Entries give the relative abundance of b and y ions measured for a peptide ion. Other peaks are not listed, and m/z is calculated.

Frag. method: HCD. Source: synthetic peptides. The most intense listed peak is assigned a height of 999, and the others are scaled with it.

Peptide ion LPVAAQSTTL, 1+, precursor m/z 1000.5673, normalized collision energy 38
(211.1441 999) <b2>
(381.2496 912) <b4>
(310.2125 620) <b3>
(452.2867 375) <b5>
(233.1496 165) <y2>
(580.3453 123) <b6>
(667.3774 35) <b7>
(132.1019 21) <y1>
(334.1973 18) <y3>

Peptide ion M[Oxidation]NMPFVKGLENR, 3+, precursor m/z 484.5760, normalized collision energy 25
(530.3009 999) <y9²⁺>
(595.8212 300) <y10²⁺>
(588.3100 268) <y5>
(262.0856 162) <b2>
(652.8427 147) <y11²⁺>
(393.1261 131) <b3>
(358.7061 116) <y6²⁺>
(481.7745 98) <y8²⁺>
(716.4050 72) <y6>
(289.1619 55) <y2>
(418.2045 54) <y3>
(815.4734 33) <y7>
(408.2403 27) <y7²⁺>
(736.3157 22) <b6>
(637.2473 20) <b5>
(175.1190 17) <y1>
(1059.5946 11) <y9>
(461.2197 9) <b8²⁺>
(962.5418 7) <y8>
(294.6586 5) <y5²⁺>
(490.1789 4) <b4>
(266.1479 4) <y4²⁺>

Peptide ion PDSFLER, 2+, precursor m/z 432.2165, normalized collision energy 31
(766.3730 999) <y6>
(651.3461 734) <y5>
(213.0870 217) <b2>
(175.1190 182) <y1>
(417.2456 145) <y3>
(564.3140 138) <y4>
(300.1190 78) <b3>
(304.1616 56) <y2>

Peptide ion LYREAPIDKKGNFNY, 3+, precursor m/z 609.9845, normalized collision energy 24
(365.6978 999) <b6²⁺>
(633.3355 545) <b5>
(182.0812 544) <y1>
(823.9361 539) <b14²⁺>
(766.9146 520) <b13²⁺>
(435.7271 313) <y7²⁺>
(598.3090 276) <y10²⁺>
(958.4993 263) <b8>
(296.1241 199) <y2>
(693.3804 165) <b12²⁺>
(607.8482 139) <b10²⁺>
(317.1714 134) <b5²⁺>
(985.4738 131) <y8>
(422.2398 127) <b7²⁺>
(843.4723 119) <b7>
(479.7533 118) <b8²⁺>
(742.3519 106) <y6>
(562.2984 96) <b4>
(633.8275 82) <y11²⁺>
(636.3589 56) <b11²⁺>
(493.2405 42) <y8²⁺>
(730.3882 39) <b6>
(870.4468 33) <y7>
(443.1925 32) <y3>
(433.2558 27) <b3>
(543.8007 26) <b9²⁺>
(776.3994 25) <y13²⁺>
(1086.5942 22) <b9>
(277.1547 20) <b2>
(1098.5579 19) <y9>

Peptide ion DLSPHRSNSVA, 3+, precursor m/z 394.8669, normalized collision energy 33
(229.1183 999) <b2>
(454.2227 619) <b8²⁺>
(497.7387 485) <b9²⁺>
(316.1503 314) <b3>
(317.1694 175) <y6²⁺>
(385.6988 114) <y7²⁺>
(434.2252 113) <y8²⁺>
(770.3904 88) <y7>
(397.2012 88) <b7²⁺>
(477.7412 78) <y9²⁺>
(189.1234 76) <y2>
(633.3315 69) <y6>
(994.4701 65) <b9>
(907.4380 60) <b8>
(550.2620 32) <b5>
(706.3631 30) <b6>
(353.6852 29) <b6²⁺>
(793.3951 29) <b7>
(390.1983 26) <y4>
(867.4431 24) <y8>
(413.2031 14) <b4>